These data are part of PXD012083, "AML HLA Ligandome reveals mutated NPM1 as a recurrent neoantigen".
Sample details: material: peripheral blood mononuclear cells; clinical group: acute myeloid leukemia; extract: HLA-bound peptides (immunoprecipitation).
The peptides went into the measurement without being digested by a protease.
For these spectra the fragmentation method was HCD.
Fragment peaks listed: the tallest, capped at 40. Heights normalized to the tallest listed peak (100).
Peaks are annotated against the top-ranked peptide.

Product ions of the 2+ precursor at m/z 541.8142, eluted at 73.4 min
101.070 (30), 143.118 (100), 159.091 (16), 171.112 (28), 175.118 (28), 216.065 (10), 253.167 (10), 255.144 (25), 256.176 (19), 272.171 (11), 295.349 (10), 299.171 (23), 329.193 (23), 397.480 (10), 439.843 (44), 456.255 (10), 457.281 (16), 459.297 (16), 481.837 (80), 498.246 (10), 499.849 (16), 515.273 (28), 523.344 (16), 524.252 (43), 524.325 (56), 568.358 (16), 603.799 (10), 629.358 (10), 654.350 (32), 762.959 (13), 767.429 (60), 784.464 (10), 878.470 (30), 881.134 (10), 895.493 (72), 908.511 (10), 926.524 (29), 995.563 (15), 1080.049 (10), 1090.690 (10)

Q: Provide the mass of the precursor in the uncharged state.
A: Subtract 1.00728 from the m/z and multiply the result by 2: 1081.614 Da.

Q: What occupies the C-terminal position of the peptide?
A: The residue is arginine (R).

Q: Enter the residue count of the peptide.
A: 9 residues long.

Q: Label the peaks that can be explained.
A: 175.12 is y_1; 272.17 is y_2; 329.19 is y_3; 515.27 is y_4; 784.46 is y_6; 171.11 is b_2; 299.17 is b_3; 568.36 is b_5; 908.51 is b_8; 255.14 is y_2-NH3; 498.25 is y_4-NH3; 654.35 is y_5-NH3; 767.43 is y_6-NH3; 895.49 is y_7-NH3; 143.12 is a_2; 101.07 is immonium Q; 159.09 is immonium W

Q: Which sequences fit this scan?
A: AVQLRWGPR (prob. 99%)

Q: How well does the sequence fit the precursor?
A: The calculated m/z equals 541.8145; accordingly, the error equals -0.6 ppm.

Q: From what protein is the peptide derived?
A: Integrin alpha-5 (ITGA5, P08648), residues 12 to 20.